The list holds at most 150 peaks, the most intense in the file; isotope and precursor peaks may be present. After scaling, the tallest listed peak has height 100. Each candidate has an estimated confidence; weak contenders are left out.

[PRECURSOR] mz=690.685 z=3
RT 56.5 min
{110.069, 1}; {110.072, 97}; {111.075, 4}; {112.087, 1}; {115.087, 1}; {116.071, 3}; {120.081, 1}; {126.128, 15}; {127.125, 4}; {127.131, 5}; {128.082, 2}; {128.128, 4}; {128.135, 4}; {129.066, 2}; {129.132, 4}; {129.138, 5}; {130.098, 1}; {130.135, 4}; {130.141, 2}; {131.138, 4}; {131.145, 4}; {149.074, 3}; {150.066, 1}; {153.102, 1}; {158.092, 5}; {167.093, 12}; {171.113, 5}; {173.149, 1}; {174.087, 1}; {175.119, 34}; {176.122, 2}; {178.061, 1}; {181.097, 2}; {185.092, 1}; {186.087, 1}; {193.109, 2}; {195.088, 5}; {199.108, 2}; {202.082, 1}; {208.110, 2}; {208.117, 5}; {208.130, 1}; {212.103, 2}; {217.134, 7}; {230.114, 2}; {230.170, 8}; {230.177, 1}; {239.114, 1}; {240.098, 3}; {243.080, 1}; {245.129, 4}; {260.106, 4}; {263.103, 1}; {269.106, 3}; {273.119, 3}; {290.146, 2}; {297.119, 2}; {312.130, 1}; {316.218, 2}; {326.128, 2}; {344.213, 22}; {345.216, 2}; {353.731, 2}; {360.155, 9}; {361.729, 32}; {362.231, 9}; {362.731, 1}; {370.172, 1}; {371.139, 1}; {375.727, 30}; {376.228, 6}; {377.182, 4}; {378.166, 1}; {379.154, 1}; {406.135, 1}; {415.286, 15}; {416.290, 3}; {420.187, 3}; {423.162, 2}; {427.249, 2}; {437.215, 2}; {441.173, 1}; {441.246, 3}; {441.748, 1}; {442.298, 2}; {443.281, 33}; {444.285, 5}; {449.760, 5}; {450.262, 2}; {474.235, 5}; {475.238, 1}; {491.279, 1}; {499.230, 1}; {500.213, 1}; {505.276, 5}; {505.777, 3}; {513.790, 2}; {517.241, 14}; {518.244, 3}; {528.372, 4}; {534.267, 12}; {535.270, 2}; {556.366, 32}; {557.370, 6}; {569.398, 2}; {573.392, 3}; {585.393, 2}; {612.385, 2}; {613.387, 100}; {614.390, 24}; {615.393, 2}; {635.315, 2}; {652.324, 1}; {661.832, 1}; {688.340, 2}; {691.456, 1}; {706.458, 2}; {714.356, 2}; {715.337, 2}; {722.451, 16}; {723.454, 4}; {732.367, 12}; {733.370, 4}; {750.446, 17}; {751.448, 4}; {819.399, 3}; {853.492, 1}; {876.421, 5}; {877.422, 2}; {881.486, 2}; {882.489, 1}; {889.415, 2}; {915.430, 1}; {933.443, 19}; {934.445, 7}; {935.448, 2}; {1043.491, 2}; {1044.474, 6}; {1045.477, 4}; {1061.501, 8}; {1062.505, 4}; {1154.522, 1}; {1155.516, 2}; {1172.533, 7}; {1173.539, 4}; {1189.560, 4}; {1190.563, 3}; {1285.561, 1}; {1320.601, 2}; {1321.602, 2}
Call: (tmt)-NVLGHMQQGGSPTPFDR - confident, 99%
Matched intensity: 84% | Bond coverage: 16 of 16 | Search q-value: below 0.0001 | Measured neutral mass: 2069.033 Da | Order not fixed by the main ion series: none
Labelled peaks:
* 110.072 = immonium H
* 111.075 = immonium H isotope
* 112.087 = immonium R-NH3
* 120.081 = immonium F
* 126.128 = reporter
* 127.125 = reporter
* 127.131 = reporter
* 128.128 = reporter
* 128.135 = reporter
* 129.132 = reporter
* 129.138 = reporter
* 130.135 = reporter
* 130.141 = reporter
* 131.138 = reporter
* 131.145 = reporter
* 158.092 = y1-NH3
* 167.093 = internal GH-CO
* 171.113 = internal LG
* 175.119 = y1
* 176.122 = y1 isotope
* 181.097 = internal PT-H2O
* 185.092 = internal SP
* 186.087 = internal QG
* 195.088 = internal GH
* 199.108 = internal PT
* 202.082 = internal GGS
* 217.134 = internal PF-CO
* 230.170 = tag ion
* 245.129 = internal PF
* 260.106 = internal MQ
* 263.103 = internal FD
* 269.106 = internal HM
* 273.119 = y2-NH3
* 290.146 = y2
* 316.218 = a1
* 326.128 = internal GHM
* 344.213 = b1
* 345.216 = b1 isotope
* 360.155 = internal PFD
* 375.727 = b5++
* 376.228 = b5++ isotope
* 415.286 = a2
* 416.290 = a2 isotope
* 420.187 = y3-NH3
* 437.215 = y3
* 441.246 = b6++
* 441.748 = b6++ isotope
* 443.281 = b2
* 444.285 = b2 isotope
* 505.276 = b7++
* 505.777 = b7++ isotope
* 517.241 = y4-NH3
* 518.244 = y4-NH3 isotope
* 528.372 = a3
* 534.267 = y4
* 535.270 = y4 isotope
* 556.366 = b3
* 557.370 = b3 isotope
* 585.393 = a4
* 613.387 = b4
* 614.390 = b4 isotope
* 615.393 = b4 2nd isotope
* 635.315 = y5
* 714.356 = y6-H2O
* 715.337 = y6-NH3
* 722.451 = a5
* 723.454 = a5 isotope
* 732.367 = y6
* 733.370 = y6 isotope
* 750.446 = b5
* 751.448 = b5 isotope
* 819.399 = y7
* 853.492 = a6
* 876.421 = y8
* 877.422 = y8 isotope
* 881.486 = b6
* 882.489 = b6 isotope
* 915.430 = y9-H2O
* 933.443 = y9
* 934.445 = y9 isotope
* 935.448 = y9 2nd isotope
* 1043.491 = y10-H2O
* 1044.474 = y10-NH3
* 1045.477 = y10-NH3 isotope
* 1061.501 = y10
* 1062.505 = y10 isotope
* 1172.533 = y11-NH3
* 1173.539 = y11-NH3 isotope
* 1189.560 = y11
* 1190.563 = y11 isotope
* 1320.601 = y12
* 1321.602 = y12 isotope

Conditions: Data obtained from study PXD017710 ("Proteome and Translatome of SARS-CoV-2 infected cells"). The sample was prepared from Homo sapiens. Sample conditions: run type: fraction series; material: cells; fraction: 7. Enzymatic digestion was performed using trypsin. Precursors were fragmented using HCD; instrument: Q Exactive HF.